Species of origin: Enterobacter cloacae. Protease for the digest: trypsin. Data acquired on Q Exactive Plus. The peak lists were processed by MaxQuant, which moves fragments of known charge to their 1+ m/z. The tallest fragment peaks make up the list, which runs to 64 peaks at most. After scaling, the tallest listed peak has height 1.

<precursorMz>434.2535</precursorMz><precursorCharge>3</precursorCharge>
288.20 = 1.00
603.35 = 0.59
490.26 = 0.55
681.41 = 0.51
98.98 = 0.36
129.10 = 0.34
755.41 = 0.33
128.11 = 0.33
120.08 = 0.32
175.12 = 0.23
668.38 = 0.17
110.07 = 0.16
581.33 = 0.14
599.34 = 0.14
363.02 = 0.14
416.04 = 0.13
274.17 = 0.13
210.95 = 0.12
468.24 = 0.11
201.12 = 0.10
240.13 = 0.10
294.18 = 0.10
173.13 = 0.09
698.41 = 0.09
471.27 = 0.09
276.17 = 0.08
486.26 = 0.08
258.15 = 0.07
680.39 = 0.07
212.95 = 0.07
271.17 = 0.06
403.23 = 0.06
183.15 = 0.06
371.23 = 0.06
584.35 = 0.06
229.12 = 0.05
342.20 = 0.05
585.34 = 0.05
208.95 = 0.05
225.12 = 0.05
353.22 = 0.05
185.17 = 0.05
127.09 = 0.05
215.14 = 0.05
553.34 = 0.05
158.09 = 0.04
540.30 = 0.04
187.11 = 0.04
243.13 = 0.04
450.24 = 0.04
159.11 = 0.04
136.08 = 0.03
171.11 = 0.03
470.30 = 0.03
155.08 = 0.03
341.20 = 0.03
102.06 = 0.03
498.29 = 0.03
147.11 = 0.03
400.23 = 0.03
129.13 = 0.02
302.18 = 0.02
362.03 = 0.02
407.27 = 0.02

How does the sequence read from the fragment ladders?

The precursor ion (m/z 434.2535, charge 3+) has a neutral mass of 1299.739 Da.

y ladder, read from the C-terminal end, beginning with water plus a proton (19.018):
y1 175.12: +156.10 = R
y2 288.20: +113.08 = L/I
y3 403.23: +115.03 = D
y4 490.26: +87.03 = S
y5 603.35: +113.09 = L/I
From the last y ion to the whole peptide (MH+): 697.40 = residues left unassigned

b ladder, read from the N-terminal end, beginning with a proton (1.007):
b2 258.15: +257.14 = possibly E + K, or R + T
b3 371.23: +113.08 = L/I
b4 486.26: +115.03 = D
b5 599.34: +113.08 = L/I
b6 698.41: +99.07 = V

Partial sequence: <257.14>LDLVLSDLR. Read L as L or I.

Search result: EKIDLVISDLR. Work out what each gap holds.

The gap of 257.14 is EK, calculated 257.138.
Whole peptide: calculated 1299.740 Da, measured 1299.739.

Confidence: almost certain
Fragment matches: [(102.06, "a1"), (158.09, "y1-NH3"), (173.13, "int IS-CO"), (175.12, "y1"), (201.12, "int IS"), (229.12, "int ID"), (240.13, "b2-H2O"), (258.15, "b2"), (271.17, "y2-NH3"), (288.20, "y2"), (302.18, "y5++"), (342.20, "int IDL"), (353.22, "b3-H2O"), (371.23, "b3"), (403.23, "y3"), (468.24, "b4-H2O"), (470.30, "int KIDL"), (486.26, "b4"), (490.26, "y4"), (581.33, "b5-H2O"), (585.34, "y5-H2O"), (599.34, "b5"), (603.35, "y5"), (680.39, "b6-H2O"), (698.41, "b6")]